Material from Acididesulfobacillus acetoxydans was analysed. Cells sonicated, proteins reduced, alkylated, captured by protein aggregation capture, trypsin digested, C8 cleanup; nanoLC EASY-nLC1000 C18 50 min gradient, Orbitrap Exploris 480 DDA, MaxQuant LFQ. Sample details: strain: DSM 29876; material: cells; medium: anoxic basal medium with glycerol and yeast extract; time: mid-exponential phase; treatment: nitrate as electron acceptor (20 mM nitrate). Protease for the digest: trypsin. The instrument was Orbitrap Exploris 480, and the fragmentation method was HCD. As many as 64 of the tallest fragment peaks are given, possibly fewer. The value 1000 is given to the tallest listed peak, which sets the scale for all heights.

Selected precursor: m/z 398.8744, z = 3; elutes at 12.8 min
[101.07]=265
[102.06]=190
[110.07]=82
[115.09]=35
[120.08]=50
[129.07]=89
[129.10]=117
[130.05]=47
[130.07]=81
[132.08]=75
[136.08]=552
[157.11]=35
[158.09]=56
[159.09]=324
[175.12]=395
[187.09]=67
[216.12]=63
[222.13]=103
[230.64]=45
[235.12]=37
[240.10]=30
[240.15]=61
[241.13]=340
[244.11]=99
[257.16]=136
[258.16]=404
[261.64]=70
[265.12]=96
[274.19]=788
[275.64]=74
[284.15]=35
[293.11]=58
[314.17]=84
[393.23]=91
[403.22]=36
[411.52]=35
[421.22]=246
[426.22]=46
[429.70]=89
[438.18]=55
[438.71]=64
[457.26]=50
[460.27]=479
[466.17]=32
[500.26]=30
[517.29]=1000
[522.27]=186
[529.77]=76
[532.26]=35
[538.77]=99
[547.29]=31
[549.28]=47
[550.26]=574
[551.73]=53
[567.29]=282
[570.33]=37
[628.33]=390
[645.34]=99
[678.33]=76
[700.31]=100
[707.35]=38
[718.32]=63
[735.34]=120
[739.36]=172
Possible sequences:
  TRYEQGWVR, confident
Formula: C53H79N17O15
Theoretical neutral mass: 1193.5942 Da
Intensity explained: 79%
From protein: Urocanate hydratase (hutU, A0A8S0W209)
Location: 288-296
Organism: Acididesulfobacillus acetoxydans
Neutral mass: 1193.601 Da
Explained peaks: 175.12 (y1), 274.19 (y2), 460.27 (y3), 230.64 (y3^2+), 517.29 (y4), 645.34 (y5), 547.29 (y8^2+), 258.16 (b2), 421.22 (b3), 550.26 (b4), 275.64 (b4^2+), 678.33 (b5), 735.34 (b6), 157.11 (y1-H2O), 158.09 (y1-NH3), 257.16 (y2-NH3), 222.13 (y3-NH3^2+), 500.26 (y4-NH3), 628.33 (y5-NH3), 538.77 (y8-NH3^2+), 240.15 (b2-H2O), 241.13 (b2-NH3), 532.26 (b4-H2O), 718.32 (b6-NH3), 393.23 (a3), 522.27 (a4), 707.35 (a6), 216.12 (internal-GW-CO), 244.11 (internal-GW), 265.12 (internal-YE-CO), 293.11 (internal-YE), 101.07 (imm Q), 102.06 (imm E), 136.08 (imm Y), 159.09 (imm W)